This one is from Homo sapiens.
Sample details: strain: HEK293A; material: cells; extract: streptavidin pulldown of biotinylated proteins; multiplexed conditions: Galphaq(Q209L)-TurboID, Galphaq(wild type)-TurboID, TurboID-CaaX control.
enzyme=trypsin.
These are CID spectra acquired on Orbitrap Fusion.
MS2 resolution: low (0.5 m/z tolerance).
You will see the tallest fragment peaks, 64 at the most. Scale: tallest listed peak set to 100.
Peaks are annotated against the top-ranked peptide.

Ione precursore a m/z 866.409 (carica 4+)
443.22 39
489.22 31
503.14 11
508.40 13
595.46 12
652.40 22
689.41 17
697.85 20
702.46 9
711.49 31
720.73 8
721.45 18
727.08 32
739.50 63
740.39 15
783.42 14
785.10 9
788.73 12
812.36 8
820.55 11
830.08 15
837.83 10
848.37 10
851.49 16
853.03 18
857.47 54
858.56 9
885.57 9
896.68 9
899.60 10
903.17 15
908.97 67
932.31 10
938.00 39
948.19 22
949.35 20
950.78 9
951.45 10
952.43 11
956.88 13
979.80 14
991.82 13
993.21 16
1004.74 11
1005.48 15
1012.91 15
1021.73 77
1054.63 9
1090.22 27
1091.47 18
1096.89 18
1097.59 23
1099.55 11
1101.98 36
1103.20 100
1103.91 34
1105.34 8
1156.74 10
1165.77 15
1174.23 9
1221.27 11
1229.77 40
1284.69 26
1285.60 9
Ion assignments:
y2+ +GK[TMTpro]: 508.40
y3+ +S: 595.46
y4+ +G: 652.40
y5+ +S: 739.50
y7+ +HE: 1005.48
y13++: 785.10
y18++: 993.21
y19++ +G: 1021.73
y20++ +H: 1090.22
y20+++: 727.08
b8+: 952.43
b9+ +F: 1099.55
b12++ +GQH: 711.49
b18++: 948.19
b19++ +S: 991.82
b23++: 1165.77
b24++ +Q: 1229.77
b26+++ +HE: 908.97
b27+++ +S: 938.00
b21-H2O++: 1054.63
b10+ or b23-H2O++: 1156.74
b11+ or y24++: 1284.69
y5+ 13C: 740.39
ID: [TMTpro]-SGSGQSSGFGQHGSGSGQSSGFGQHESGSGK[TMTpro] [99%]
Explained intensity: 44%
Bond coverage: 13 of 30
Organism: Homo sapiens
Observed mass: 3461.607 Da